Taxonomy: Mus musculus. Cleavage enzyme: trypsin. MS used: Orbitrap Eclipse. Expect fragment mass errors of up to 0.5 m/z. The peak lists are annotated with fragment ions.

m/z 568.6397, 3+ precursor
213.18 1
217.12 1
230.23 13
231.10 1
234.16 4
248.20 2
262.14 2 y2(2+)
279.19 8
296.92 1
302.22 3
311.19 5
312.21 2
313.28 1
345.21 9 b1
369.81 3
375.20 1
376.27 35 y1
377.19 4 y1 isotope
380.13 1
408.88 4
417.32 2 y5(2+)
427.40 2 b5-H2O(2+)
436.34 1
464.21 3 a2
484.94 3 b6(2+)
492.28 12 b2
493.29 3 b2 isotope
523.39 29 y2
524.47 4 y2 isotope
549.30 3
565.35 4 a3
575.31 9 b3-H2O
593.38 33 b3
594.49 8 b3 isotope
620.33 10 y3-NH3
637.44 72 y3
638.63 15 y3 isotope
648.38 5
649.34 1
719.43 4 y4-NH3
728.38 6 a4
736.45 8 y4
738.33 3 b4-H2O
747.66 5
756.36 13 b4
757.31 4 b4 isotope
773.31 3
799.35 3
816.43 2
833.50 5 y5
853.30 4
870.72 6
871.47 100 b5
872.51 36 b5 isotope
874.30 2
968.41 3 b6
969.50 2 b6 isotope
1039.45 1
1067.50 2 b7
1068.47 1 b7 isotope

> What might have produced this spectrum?
  (tmt)-DFTYDPVNFK(tmt) 0.99

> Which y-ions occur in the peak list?
y1, y2, y3, y4 and y5.

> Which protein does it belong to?
Sucrase-isomaltase, intestinal (Mgam, A0A571BF69), residues 396 to 405.